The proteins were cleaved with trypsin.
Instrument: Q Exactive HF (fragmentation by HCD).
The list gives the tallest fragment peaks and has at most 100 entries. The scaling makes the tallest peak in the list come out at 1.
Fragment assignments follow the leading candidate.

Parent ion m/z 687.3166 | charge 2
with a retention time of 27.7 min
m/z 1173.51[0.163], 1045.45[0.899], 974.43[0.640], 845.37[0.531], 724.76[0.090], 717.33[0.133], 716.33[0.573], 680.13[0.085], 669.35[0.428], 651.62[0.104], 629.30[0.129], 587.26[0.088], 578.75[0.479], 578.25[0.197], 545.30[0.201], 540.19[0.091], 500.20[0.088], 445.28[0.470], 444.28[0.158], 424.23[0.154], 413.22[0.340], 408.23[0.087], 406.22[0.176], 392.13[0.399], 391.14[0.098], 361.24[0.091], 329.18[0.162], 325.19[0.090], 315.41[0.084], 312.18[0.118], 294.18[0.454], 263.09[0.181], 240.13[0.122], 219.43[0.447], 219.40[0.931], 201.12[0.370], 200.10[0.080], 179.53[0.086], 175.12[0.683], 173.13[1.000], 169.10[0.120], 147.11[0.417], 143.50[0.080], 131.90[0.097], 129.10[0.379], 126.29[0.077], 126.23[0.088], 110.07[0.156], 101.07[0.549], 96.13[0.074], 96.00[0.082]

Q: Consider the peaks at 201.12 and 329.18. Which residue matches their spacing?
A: The difference is 128.06, which corresponds to glutamine (Q), residue mass 128.06.

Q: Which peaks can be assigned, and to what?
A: 175.12 y1 +R | 312.18 y2 +H | 413.22 y3 +T | 629.30 y5 +SE | 716.33 y6 +S | 845.37 y7 +E | 974.43 y8 +E | 1045.45 y9 +A | 1173.51 y10 +Q | 587.26 y10++ | 201.12 b2 +SL | 329.18 b3 +Q | 578.25 y10-H2O++ | 578.75 y10-NH3++ | 173.13 a2 | 200.10 internal QA | 101.07 immonium Q | 110.07 immonium H

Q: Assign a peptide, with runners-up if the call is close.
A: SLQAEESSETHR
Estimated probability: 99%

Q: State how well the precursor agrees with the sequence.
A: Calculated m/z: 687.3182; error: -2.4 ppm.